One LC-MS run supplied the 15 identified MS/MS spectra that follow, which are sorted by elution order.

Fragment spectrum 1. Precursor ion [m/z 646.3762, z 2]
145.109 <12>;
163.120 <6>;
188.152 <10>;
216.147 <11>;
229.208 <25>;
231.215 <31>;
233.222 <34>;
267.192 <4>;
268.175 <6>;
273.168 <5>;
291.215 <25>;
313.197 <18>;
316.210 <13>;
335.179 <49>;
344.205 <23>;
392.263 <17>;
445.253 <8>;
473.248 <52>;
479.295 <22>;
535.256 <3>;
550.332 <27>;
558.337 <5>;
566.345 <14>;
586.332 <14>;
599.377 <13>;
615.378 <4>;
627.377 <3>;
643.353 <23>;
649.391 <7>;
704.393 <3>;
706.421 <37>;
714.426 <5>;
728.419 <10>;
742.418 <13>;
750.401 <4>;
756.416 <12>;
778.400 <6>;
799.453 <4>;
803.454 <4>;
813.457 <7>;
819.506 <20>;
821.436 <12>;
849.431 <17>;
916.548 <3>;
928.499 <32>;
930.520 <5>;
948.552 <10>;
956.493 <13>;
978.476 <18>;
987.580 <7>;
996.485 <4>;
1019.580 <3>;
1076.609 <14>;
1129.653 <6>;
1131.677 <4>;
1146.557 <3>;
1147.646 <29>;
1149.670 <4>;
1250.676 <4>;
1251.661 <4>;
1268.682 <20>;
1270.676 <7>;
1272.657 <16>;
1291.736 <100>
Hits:
1. (itraq4)-AGAEIGVASTK(itraq4) - 99%
Molecular formula: C50[13C]6H98N14[15N]2O18; Precursor error: -0.7 ppm; Protein: Glutamine--fructose-6-phosphate aminotransferase [isomerizing] (glmS, Q5F584); Precursor neutral mass: 1290.738 Da
Peaks accounted for: intact tag 145.11, a1 188.15, b1 216.15, b2 273.17, y1 291.22, a3 316.21, b3 344.21, y2 392.26, a4 445.25, b4 473.25, y3 479.30, y4 550.33, a5 558.34, b5 586.33, b6 643.35, y6 706.42, a7 714.43, b7 742.42, b8 813.46, y7 819.51, y8 948.55, y9 1019.58, y10 1076.61

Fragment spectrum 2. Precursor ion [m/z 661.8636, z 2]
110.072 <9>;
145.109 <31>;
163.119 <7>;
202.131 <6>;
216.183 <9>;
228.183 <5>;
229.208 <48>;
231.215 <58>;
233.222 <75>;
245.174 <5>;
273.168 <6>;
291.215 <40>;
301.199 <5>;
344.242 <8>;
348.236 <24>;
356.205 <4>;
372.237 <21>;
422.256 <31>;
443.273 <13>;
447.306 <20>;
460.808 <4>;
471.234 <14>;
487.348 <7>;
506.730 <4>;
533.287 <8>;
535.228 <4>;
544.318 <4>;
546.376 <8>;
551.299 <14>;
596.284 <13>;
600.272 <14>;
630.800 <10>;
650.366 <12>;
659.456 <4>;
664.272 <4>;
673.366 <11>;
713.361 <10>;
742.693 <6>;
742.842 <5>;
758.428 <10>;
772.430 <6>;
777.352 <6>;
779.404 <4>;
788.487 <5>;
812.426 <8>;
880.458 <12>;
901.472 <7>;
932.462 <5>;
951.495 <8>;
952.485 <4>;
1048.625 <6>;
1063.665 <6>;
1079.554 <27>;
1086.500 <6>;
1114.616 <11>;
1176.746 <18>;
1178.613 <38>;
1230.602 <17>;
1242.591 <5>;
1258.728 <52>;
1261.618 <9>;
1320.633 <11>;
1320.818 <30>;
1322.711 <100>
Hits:
1. (itraq4)-VGAATEVEMK(itraq4) - 99%
Molecular formula: C51[13C]6H99N13[15N]2O18S; Precursor error: -2.2 ppm; Precursor neutral mass: 1321.713 Da
Peaks accounted for: intact tag 145.11, a1 216.18, y1 291.22, b2 301.20, a3 344.24, b3 372.24, y2 422.26, b4 443.27, y3-H2O 533.29, b5 544.32, y3 551.30, y4 650.37, b6 673.37, b7 772.43, y5 779.40, y6 880.46, b8 901.47, y7 951.50, y9 1079.55

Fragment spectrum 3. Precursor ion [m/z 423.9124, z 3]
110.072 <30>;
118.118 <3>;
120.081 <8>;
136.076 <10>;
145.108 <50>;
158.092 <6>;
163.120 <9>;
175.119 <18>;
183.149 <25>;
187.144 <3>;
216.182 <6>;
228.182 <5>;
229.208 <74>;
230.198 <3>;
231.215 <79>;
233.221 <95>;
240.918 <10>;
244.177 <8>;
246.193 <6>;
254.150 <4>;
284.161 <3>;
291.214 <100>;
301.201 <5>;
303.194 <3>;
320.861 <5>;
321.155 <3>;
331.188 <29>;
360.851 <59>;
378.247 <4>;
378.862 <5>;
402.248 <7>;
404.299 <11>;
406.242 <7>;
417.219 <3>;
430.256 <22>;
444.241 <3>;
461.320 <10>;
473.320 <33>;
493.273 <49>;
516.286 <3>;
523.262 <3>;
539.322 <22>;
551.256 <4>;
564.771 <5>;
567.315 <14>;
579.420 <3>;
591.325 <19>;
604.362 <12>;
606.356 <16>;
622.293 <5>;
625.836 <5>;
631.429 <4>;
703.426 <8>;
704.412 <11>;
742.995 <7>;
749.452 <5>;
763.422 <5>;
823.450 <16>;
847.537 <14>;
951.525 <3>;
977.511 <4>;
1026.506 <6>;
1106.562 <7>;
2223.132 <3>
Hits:
1. (itraq4)-WVHPISDK(itraq4) - 99%
Molecular formula: C54[13C]6H92N14[15N]2O14; Precursor error: +2.6 ppm; Protein: (R,R)-butanediol dehydrogenase (budC, Q5FA46); Precursor neutral mass: 1268.715 Da
Peaks accounted for: H immonium 110.07, intact tag 145.11, b3++ 284.16, y1 291.21, a1 303.19, b1 331.19, y2 406.24, b2 430.26, y3 493.27, a3 539.32, b3 567.32, y4 606.36, y6-NH3 823.45

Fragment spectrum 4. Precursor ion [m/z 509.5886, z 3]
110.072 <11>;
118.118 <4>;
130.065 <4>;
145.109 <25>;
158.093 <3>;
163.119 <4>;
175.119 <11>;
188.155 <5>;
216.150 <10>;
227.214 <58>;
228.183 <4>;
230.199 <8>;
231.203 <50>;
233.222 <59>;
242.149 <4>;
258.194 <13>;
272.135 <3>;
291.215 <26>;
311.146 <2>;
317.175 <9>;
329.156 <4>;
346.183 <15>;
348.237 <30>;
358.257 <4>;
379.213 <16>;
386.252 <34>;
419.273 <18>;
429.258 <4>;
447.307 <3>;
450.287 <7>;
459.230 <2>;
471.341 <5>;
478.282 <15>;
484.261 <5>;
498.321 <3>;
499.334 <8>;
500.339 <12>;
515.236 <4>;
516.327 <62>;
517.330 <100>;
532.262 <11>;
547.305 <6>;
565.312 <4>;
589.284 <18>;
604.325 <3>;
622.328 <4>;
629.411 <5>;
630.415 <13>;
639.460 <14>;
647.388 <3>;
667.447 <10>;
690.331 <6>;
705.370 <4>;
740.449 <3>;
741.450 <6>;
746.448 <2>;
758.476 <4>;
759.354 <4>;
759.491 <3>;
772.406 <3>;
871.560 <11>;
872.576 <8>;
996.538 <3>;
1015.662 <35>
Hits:
1. (itraq4)-AYVSGTNTGWGNR - 99%
Molecular formula: C63[13C]3H99N20[15N]O21; Precursor error: +2.9 ppm; Protein: Outer membrane protein PI (Q52MU1); Precursor neutral mass: 1525.744 Da
Peaks accounted for: intact tag 145.11, y1-NH3 158.09, y1 175.12, b1 216.15, y2-NH3 272.14, y3-NH3 329.16, y3 346.18, b2 379.21, a3 450.29, b3 478.28, y4-NH3 515.24, y4 532.26, b4-H2O 547.31, b4 565.31, y5 589.28, b5-H2O 604.33, b5 622.33, y6 690.33, b6-H2O 705.37

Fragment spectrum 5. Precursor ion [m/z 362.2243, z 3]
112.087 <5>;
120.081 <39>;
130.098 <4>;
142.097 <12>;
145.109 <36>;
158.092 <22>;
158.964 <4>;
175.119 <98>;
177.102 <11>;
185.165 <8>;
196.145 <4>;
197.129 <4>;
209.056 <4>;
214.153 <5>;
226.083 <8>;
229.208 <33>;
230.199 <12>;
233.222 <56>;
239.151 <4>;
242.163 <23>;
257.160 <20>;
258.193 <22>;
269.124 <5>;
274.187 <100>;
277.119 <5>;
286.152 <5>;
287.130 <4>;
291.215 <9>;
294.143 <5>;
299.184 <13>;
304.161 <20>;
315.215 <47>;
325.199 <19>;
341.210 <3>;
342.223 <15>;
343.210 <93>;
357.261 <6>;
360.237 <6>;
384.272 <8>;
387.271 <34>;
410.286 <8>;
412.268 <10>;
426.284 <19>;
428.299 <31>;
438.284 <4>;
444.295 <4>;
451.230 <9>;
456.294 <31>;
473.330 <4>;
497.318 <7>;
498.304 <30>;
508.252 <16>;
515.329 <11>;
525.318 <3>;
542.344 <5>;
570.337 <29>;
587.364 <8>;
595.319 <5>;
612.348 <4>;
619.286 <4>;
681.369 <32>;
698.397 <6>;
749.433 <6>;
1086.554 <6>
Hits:
1. (itraq4)-PTINQLVR - 99%
Molecular formula: C45[13C]3H85N14[15N]O13; Precursor error: -1.1 ppm; Protein: Small ribosomal subunit protein uS12 (rpsL, Q5F5S1); Precursor neutral mass: 1083.651 Da
Peaks accounted for: R-NH3 immonium 112.09, intact tag 145.11, y1-NH3 158.09, y1 175.12, b1 242.16, y2-NH3 257.16, y2 274.19, a2 315.22, b2-H2O 325.20, b2 343.21, y3 387.27, a3 428.30, b3-H2O 438.28, b3 456.29, y4-H2O 497.32, y4-NH3 498.30, y4 515.33, a4 542.34, b4 570.34, y5-NH3 612.35, b5-NH3 681.37, b5 698.40

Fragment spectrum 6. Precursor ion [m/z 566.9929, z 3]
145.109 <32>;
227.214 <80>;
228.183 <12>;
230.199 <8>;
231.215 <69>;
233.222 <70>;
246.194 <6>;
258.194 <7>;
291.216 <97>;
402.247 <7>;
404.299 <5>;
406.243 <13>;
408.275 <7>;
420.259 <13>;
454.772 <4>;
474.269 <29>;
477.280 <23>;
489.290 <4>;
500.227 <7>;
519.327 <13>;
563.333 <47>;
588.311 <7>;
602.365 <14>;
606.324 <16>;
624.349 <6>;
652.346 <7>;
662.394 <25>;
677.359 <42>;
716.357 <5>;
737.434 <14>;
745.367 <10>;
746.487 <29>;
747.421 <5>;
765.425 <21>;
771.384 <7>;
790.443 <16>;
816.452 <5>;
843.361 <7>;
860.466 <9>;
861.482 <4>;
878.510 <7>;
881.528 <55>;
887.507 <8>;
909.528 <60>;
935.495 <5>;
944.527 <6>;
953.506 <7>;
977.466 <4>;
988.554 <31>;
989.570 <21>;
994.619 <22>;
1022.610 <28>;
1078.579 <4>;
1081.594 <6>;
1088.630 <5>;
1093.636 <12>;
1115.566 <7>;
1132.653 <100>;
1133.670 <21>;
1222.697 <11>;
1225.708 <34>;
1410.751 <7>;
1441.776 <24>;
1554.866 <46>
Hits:
1. (itraq4)-LTDK(itraq4)YIAEADK(itraq4) - 99%
Molecular formula: C68[13C]9H127N16[15N]3O23; Precursor error: +0.2 ppm; Protein: Ribosome-recycling factor (frr, Q5F5X3); Precursor neutral mass: 1697.957 Da
Peaks accounted for: intact tag 145.11, a1 230.20, b1 258.19, y1 291.22, y2 406.24, b3 474.27, y3 477.28, y4-H2O 588.31, y4 606.32, int. TDK(itraq4)Y 652.35, y5 677.36, y6 790.44, b5 909.53, y7-H2O 935.50, y7 953.51, a6 994.62, b6 1022.61, b8 1222.70, y8 1225.71, y10 1441.78

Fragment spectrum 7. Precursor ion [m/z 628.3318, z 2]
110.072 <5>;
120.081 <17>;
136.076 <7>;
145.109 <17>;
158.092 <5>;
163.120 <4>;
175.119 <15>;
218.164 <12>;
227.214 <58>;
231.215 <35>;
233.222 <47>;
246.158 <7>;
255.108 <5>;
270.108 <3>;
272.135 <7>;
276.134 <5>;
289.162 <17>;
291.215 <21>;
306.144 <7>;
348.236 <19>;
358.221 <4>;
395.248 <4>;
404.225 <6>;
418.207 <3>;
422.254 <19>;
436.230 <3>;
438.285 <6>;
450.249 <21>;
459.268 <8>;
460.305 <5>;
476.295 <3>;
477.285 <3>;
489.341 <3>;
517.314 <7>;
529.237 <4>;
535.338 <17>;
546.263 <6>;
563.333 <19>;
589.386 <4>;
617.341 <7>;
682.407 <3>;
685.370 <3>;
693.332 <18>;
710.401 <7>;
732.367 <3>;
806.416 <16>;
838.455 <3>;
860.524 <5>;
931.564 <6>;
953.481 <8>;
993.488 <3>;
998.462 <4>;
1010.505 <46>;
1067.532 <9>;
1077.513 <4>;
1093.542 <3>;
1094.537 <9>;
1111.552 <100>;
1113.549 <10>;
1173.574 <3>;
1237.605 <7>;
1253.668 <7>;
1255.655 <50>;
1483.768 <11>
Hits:
1. (itraq4)-TGFLFQENR - 99%
Molecular formula: C54[13C]3H86N15[15N]O16; Precursor error: +0.9 ppm; Protein: ATP-binding cassette domain-containing protein (ssuB, A0AAX2TS82); Precursor neutral mass: 1254.649 Da
Peaks accounted for: F immonium 120.08, intact tag 145.11, y1-NH3 158.09, y1 175.12, a1 218.16, b1 246.16, y2-NH3 272.14, y2 289.16, y3 418.21, a3 422.25, b3 450.25, y4-NH3 529.24, a4 535.34, y4 546.26, b4 563.33, a5 682.41, y5 693.33, b5 710.40, y6 806.42, b6 838.46, y7 953.48, y8-NH3 993.49, y8 1010.51, precursor 1255.66

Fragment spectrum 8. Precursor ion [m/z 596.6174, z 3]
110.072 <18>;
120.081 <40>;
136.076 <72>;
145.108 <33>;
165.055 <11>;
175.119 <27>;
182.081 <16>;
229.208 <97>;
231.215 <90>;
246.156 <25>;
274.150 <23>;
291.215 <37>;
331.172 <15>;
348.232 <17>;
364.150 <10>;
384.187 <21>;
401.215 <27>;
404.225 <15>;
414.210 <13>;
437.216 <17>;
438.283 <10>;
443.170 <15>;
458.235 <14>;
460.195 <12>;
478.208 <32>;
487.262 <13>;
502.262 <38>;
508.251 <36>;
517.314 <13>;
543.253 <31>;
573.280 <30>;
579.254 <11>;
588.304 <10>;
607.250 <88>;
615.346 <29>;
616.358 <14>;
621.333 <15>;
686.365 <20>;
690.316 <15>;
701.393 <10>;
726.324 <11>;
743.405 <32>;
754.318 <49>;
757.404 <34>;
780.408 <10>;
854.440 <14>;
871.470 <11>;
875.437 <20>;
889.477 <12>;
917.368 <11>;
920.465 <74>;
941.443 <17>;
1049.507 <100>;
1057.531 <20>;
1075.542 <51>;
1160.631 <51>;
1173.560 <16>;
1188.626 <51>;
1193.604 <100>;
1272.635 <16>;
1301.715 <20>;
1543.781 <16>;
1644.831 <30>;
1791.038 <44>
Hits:
1. (itraq4)-DAM(ox)EFYQQITPER - 99%
Molecular formula: C75[13C]3H118N19[15N]O26S; Precursor error: -0.8 ppm; Precursor neutral mass: 1786.830 Da
Peaks accounted for: F immonium 120.08, Y immonium 136.08, intact tag 145.11, y1 175.12, b2 331.17, y3-NH3 384.19, y3 401.22, b3-CH4SO 414.21, b3-H2O 460.20, b3 478.21, y4 502.26, b4-CH4SO 543.25, a4 579.25, b4 607.25, y5 615.35, a5 726.32, y6 743.41, b5 754.32, y7-NH3 854.44, y7 871.47

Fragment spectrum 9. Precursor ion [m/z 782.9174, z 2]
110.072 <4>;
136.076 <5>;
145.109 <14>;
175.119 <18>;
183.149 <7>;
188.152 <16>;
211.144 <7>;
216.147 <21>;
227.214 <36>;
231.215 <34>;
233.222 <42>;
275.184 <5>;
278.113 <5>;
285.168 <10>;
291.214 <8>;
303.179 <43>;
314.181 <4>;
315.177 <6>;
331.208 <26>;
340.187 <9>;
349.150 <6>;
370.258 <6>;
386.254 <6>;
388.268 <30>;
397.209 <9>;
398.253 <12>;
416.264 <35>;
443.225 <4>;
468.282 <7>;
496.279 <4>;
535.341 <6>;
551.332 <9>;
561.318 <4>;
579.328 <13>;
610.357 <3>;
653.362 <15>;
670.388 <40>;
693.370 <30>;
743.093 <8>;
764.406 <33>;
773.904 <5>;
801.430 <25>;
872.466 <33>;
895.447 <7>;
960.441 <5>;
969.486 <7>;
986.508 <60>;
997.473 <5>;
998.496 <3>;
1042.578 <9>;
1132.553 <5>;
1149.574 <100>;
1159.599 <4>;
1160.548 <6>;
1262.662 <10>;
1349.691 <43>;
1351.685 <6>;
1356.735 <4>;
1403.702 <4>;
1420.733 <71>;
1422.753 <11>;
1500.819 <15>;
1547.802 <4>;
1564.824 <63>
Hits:
1. (itraq4)-ASIYNAMPLEGVR - 99%
Molecular formula: C66[13C]3H113N18[15N]O20S; Precursor error: +0.1 ppm; Protein: Phosphoserine aminotransferase (serC, Q5F7A0); Precursor neutral mass: 1563.820 Da
Peaks accounted for: Y immonium 136.08, intact tag 145.11, y1 175.12, int. PL-CO 183.15, a1 188.15, int. PL 211.14, b1 216.15, a2 275.18, int. YN 278.11, b2-H2O 285.17, b2 303.18, y3-NH3 314.18, y3 331.21, int. PLE 340.19, int. YNA 349.15, a3 388.27, int. PLEG 397.21, b3-H2O 398.25, b3 416.26, y4-NH3 443.23, int. PLEGV 496.28, a4 551.33, b4-H2O 561.32, b4 579.33, y6-NH3 653.36, y6 670.39, b5 693.37, b6 764.41, y7 801.43, y8 872.47, b7 895.45, y9-NH3 969.49, y9 986.51, y10-NH3 1132.55, y10 1149.57, y11 1262.66, y12 1349.69, precursor 1564.82

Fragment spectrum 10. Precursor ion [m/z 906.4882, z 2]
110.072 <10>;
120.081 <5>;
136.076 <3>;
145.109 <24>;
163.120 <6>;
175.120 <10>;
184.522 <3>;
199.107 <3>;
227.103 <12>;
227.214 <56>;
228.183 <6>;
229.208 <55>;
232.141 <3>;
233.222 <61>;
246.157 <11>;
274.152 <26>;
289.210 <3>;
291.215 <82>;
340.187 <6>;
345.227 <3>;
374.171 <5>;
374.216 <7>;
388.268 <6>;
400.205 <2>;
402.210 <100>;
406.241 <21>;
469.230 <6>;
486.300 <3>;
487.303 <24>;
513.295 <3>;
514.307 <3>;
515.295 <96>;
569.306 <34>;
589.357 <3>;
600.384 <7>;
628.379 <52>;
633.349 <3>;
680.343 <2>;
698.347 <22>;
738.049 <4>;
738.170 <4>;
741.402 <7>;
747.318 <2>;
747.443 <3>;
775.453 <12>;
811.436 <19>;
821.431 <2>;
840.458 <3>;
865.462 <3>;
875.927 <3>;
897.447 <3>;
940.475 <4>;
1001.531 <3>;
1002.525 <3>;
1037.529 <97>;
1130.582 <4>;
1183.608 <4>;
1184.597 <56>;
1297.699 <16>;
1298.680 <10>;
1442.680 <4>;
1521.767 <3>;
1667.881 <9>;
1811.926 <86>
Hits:
1. (itraq4)-EQIIFPEIEYDK(itraq4) - 99%
Molecular formula: C79[13C]6H130N16[15N]2O25; Precursor error: +1.2 ppm; Protein: Large ribosomal subunit protein uL5 (rplE, Q5F5T9); Precursor neutral mass: 1810.962 Da
Peaks accounted for: F immonium 120.08, Y immonium 136.08, intact tag 145.11, int. PE-CO 199.11, int. PE 227.10, a1 246.16, b1 274.15, y1 291.22, int. PEI 340.19, int. FPE 374.17, a2 374.22, b2 402.21, y2 406.24, int. PEIE 469.23, a3 487.30, b3 515.30, y3 569.31, a4 600.38, b4 628.38, y4-H2O 680.34, y4 698.35, int. PEIEYD 747.32, b5 775.45, y5 811.44, y6 940.48, y7 1037.53, y8 1184.60, b11 1521.77

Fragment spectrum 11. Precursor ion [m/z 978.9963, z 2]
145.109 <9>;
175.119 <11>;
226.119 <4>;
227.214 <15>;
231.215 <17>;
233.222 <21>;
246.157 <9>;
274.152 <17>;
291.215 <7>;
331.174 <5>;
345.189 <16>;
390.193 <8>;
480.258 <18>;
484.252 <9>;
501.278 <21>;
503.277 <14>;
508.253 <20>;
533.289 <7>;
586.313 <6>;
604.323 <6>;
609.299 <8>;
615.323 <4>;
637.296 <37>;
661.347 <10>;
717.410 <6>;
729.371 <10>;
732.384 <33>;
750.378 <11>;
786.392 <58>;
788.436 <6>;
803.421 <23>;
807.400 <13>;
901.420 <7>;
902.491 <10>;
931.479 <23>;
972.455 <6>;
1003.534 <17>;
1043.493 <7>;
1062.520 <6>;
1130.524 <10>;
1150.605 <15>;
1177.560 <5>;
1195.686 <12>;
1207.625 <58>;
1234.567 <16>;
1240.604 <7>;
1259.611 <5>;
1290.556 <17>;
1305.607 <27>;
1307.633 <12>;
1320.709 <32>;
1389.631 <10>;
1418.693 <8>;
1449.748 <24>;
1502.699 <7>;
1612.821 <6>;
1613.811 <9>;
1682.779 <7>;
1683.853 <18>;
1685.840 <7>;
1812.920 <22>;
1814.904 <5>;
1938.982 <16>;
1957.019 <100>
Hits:
1. (itraq4)-EAYELGFTNAAIGAMVR - 90%
Molecular formula: C84[13C]3H137N22[15N]O26S; Precursor error: -5.9 ppm; Protein: Lipoyl synthase (lipA, Q5F8I0); Precursor neutral mass: 1955.978 Da
Peaks accounted for: intact tag 145.11, y1 175.12, a1 246.16, b1 274.15, b2 345.19, a3 480.26, b3 508.25, y5 533.29, y12++ 604.32, a4 609.30, b4 637.30, y7 717.41, b5 750.38, b6 807.40, y9 902.49, y10 1003.53, y11 1150.61, y12 1207.63, b10 1240.60, y13 1320.71, y14 1449.75, y15 1612.82, y15 iso1 1613.81, y16 1683.85

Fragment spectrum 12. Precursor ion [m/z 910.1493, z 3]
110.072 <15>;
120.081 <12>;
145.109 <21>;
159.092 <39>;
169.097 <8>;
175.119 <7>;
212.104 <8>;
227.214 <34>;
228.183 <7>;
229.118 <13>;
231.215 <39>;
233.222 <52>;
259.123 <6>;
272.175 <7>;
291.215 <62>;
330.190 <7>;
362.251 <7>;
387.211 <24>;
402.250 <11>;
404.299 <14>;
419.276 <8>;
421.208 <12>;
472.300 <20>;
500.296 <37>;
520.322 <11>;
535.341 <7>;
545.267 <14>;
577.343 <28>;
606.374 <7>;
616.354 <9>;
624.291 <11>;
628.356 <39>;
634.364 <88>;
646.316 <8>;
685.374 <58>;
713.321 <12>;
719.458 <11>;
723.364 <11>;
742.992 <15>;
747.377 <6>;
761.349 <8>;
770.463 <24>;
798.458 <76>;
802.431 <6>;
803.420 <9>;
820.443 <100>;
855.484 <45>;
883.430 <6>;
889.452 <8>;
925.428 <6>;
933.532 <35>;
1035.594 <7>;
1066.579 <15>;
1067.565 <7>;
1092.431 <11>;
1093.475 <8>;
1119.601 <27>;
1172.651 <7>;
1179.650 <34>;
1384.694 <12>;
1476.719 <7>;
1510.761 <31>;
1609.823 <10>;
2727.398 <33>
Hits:
1. (itraq4)-GQGIQGLGPNLTDDVWLWGGTQK(itraq4) - 99%
Molecular formula: C117[13C]6H190N32[15N]2O36; Precursor error: +1.3 ppm; Precursor neutral mass: 2727.426 Da
Peaks accounted for: intact tag 145.11, W immonium 159.09, int. PN 212.10, y1 291.22, b2 330.19, b3 387.21, y2-NH3 402.25, y2 419.28, a4 472.30, b4 500.30, y3 520.32, y4 577.34, y5-H2O 616.35, b5 628.36, y5 634.36, b6 685.37, a7 770.46, b7 798.46, y6-H2O 802.43, y6-NH3 803.42, y6 820.44, b8 855.48, y7 933.53, b10 1066.58, y8 1119.60, b11 1179.65, b14 1510.76, b15 1609.82

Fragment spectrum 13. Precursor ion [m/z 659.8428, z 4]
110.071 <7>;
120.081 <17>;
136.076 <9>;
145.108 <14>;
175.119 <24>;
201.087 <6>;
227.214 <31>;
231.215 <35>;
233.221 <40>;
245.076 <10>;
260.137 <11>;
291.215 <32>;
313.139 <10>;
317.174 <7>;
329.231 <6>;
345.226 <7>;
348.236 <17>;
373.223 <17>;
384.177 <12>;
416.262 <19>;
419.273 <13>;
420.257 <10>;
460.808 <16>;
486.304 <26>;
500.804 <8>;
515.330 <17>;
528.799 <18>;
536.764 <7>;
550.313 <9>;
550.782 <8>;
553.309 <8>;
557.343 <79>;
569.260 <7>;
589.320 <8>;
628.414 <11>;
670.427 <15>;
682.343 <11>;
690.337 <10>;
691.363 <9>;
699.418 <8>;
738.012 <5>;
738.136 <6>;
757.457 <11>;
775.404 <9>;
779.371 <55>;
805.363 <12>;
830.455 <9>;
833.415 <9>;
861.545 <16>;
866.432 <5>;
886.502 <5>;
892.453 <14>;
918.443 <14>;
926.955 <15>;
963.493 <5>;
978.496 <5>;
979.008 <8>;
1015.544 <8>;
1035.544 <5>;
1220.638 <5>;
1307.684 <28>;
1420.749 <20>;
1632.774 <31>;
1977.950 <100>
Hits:
1. (itraq4)-ALMEWETIDRDQVLEIMAGK(itraq4) - 90%
Molecular formula: C110[13C]6H190N28[15N]2O35S2; Precursor error: -6.5 ppm; Precursor neutral mass: 2635.342 Da
Peaks accounted for: intact tag 145.11, y1 291.22, b2 329.23, y2 348.24, y3 419.27, y4 550.31, b4 589.32, b5 775.40, b13++ 866.43, b15-H2O++ 978.50, y16-H2O++ 1015.54, b12 1632.77
Probable co-eluting peptide: (itraq4)-DIIAILGMDELSDEDK(itraq4)LAVMR (4+), giving y1 175.12, b2 373.22, b3 486.30, b4 557.34, b5 670.43, y6 861.55, y9 1220.64

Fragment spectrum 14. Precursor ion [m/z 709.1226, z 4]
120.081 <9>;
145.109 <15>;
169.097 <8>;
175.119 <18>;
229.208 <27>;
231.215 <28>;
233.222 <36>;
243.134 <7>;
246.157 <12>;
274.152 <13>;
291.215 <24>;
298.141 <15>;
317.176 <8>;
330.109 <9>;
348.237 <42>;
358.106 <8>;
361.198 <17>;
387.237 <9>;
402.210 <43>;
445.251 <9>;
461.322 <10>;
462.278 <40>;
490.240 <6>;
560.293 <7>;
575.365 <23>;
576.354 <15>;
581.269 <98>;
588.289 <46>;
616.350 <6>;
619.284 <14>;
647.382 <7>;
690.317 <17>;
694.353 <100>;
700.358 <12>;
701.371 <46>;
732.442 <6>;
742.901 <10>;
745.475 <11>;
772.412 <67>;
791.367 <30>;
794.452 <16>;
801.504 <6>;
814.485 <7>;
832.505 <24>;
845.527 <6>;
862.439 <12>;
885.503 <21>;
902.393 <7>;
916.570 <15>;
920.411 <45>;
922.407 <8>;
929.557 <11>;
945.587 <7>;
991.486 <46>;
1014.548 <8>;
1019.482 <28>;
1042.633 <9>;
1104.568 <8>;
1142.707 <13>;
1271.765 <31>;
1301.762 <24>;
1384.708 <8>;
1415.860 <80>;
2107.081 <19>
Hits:
1. (itraq4)-AADWIALEEAM(ox)ENGNILSGIINGK(itraq4) - 99%
Molecular formula: C118[13C]6H201N31[15N]2O40S; Precursor error: +1.5 ppm; Precursor neutral mass: 2832.461 Da
Peaks accounted for: intact tag 145.11, y1 291.22, y2 348.24, b3 402.21, y3-NH3 445.25, y3 462.28, a4 560.29, y4 575.37, b4 588.29, b5 701.37, y6 745.48, b6 772.41, y7-H2O 814.49, y7 832.51, b7 885.50, y8 945.59, b8 1014.55

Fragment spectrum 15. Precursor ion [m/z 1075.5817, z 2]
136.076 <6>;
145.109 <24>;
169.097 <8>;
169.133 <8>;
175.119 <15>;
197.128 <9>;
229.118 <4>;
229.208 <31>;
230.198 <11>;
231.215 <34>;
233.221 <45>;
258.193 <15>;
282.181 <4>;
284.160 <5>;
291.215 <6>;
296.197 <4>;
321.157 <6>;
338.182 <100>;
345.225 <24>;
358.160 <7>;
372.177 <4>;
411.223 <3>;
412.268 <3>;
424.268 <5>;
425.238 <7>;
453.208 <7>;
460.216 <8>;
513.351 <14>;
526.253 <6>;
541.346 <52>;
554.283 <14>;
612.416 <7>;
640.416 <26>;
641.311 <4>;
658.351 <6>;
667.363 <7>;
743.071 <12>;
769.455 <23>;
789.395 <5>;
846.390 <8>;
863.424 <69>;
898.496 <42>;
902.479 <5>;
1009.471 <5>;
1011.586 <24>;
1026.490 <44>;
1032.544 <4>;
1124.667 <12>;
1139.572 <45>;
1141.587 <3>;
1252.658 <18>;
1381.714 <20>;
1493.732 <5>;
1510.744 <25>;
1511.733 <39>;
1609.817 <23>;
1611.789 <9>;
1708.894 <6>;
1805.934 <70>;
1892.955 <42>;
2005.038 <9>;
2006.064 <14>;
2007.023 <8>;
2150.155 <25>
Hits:
1. (itraq4)-LSPVVEEILYPALEDYR - 99%
Molecular formula: C97[13C]3H156N21[15N]O30; Precursor error: +2.8 ppm; Protein: Holliday junction branch migration complex subunit RuvB (ruvB, Q5F8L2); Precursor neutral mass: 2149.149 Da
Peaks accounted for: Y immonium 136.08, intact tag 145.11, int. PA 169.10, int. PV-CO 169.13, y1 175.12, int. PV 197.13, int. VE 229.12, a1 230.20, b1 258.19, int. PAL 282.18, int. SPV 284.16, int. PVV 296.20, y2-NH3 321.16, y2 338.18, b2 345.23, int. VEE 358.16, int. EEI 372.18, int. PALE 411.22, b3-H2O 424.27, int. PVVE 425.24, y3 453.21, a4 513.35, int. PALED 526.25, b4 541.35, int. PVVEE 554.28, a5 612.42, b5 640.42, int. PVVEEI 667.36, b6 769.46, y7-NH3 846.39, y7 863.42, b7 898.50, y8-NH3 1009.47, b8 1011.59, y8 1026.49, b9 1124.67, y9 1139.57, y10 1252.66, y11 1381.71, y12-NH3 1493.73, y12 1510.74, y13 1609.82, y14 1708.89, y15 1805.93, y16 1892.96, precursor 2150.16

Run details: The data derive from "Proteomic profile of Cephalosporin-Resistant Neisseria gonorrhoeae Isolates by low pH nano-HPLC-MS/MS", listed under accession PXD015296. In terms of species, the sample is from Neisseria gonorrhoeae. The study compares the whole-cell proteomes of three extended-spectrum cephalosporin-resistant Neisseria gonorrhoeae clinical isolates with the susceptible reference strain ATCC 49226 to explore resistance mechanisms. All four strains were labelled with iTRAQ 4plex, mixed, and fractionated by high-pH reversed-phase chromatography before low-pH nano-LC-MS/MS. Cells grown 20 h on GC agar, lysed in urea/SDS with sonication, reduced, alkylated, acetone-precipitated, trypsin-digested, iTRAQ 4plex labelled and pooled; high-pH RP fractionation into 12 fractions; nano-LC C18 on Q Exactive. The protease used was trypsin. Note that the instrument was Q Exactive.